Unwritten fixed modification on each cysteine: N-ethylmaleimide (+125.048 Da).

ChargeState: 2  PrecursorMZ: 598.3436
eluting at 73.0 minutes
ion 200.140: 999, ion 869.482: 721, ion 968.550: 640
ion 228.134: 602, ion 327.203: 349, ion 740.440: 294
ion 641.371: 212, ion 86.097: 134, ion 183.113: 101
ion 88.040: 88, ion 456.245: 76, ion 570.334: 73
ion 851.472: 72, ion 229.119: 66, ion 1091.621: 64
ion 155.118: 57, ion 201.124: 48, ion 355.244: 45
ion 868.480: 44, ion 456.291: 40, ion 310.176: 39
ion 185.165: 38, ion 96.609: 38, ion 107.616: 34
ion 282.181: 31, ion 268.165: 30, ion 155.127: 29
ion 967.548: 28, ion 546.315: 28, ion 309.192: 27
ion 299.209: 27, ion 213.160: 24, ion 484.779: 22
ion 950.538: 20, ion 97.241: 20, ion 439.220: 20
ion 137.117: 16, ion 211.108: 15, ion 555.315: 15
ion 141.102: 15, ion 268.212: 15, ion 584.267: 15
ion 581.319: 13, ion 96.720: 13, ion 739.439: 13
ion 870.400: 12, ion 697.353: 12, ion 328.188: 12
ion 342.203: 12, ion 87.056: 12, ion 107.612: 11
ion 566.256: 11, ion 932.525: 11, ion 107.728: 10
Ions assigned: y1 +K[+8.0142] at 155.127 | y2 +L at 268.212 | y3 +S at 355.244 | y4 +T at 456.291 | y5 +N at 570.334 | y6 +A at 641.371 | y7 +V at 740.440 | y8 +E at 869.482 | y9 +V at 968.550 | y9++ at 484.779 | b2 +NL at 228.134 | b3 +V at 327.203 | b4 +E at 456.245 | b5 +V at 555.315 | y1-H2O at 137.117 | y8-H2O at 851.472 | y9-H2O at 950.538 | b2-NH3 at 211.108 | b3-H2O at 309.192 | b3-NH3 at 310.176 | b4-NH3 at 439.220 | a1 at 87.056 | a2 at 200.140 | a3 at 299.209 | internal-SL-H2O at 183.113 | internal-LV-CO at 185.165 | internal-SL at 201.124 | internal-LV at 213.160 | internal-VE at 229.119 | internal-VEV at 328.188 | internal-LVE at 342.203 | immonium L/I at 86.097
Sequences that fit:
  NLVEVANTSLK[+8.0142] (99%)
Elemental formula: C45[13C]6H90N12[15N]2O18; Precursor error: +2.3 ppm; Share of listed intensity explained: 89%; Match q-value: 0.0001; Source protein: Chaperonin containing TCP1 subunit 6 (CCT6, Q9VXQ5); Protein's organism: Drosophila melanogaster; Observed mass: 1194.673 Da

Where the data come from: Organism(s): Drosophila melanogaster. Sample conditions: strain: S2R+; material: cells; silac mix: Hakai knockdown (heavy) vs lacZ control knockdown (light), forward. Digestion: trypsin. Which instrument and fragmentation? Q Exactive Plus and HCD.